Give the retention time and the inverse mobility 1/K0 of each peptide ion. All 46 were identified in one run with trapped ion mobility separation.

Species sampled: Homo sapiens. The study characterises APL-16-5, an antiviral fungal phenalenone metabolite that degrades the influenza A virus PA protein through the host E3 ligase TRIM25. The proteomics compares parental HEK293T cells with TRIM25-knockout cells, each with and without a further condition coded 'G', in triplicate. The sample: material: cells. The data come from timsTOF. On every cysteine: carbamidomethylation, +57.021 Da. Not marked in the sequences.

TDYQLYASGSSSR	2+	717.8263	25.3	1.000
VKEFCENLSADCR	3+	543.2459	23.0	0.830
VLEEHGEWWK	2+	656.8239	37.0	0.974
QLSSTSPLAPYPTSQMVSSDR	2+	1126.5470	51.3	1.233
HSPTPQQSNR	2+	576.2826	6.3	0.874
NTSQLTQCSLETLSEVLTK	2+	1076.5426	81.1	1.247
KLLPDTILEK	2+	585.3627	43.9	0.941
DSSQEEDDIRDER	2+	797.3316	10.4	1.038
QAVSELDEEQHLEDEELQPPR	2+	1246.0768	44.6	1.298
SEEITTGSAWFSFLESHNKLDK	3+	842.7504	72.2	1.086
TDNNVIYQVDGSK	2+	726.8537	30.0	0.996
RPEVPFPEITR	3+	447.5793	45.0	0.779
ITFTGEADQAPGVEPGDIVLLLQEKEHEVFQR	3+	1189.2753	84.1	1.199
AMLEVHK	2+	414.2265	12.5	0.766
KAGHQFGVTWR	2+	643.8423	21.4	0.944
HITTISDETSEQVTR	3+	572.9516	20.6	0.897
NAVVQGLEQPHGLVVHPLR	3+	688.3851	45.9	0.905
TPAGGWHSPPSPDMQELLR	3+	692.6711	56.2	0.874
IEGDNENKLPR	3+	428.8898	11.4	0.787
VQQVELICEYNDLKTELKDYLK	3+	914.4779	80.0	1.139
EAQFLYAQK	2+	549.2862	30.6	0.877
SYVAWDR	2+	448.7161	29.3	0.813
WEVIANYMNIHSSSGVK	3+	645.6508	55.7	0.892
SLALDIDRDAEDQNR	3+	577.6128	35.3	0.814
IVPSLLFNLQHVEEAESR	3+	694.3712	74.0	0.877
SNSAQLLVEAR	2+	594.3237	32.1	0.915
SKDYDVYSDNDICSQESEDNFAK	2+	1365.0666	36.7	1.309
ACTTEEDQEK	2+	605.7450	6.7	0.889
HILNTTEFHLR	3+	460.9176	34.5	0.820
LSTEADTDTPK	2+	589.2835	11.0	0.945
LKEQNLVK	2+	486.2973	10.2	0.850
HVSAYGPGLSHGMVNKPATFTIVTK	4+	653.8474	41.2	0.932
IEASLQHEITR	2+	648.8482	22.8	0.967
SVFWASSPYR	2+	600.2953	51.2	0.905
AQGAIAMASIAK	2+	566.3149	35.2	0.915
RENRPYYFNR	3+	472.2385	13.9	0.812
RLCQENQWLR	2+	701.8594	26.7	0.994
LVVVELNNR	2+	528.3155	39.0	0.882
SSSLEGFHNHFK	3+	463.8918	19.0	0.757
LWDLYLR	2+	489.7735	66.9	0.847
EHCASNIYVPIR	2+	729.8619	33.4	1.016
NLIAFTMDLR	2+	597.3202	75.2	0.911
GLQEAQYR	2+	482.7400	12.9	0.817
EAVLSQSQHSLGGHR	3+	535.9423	11.9	0.827
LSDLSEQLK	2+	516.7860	28.3	0.868
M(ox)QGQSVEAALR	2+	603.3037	20.9	0.921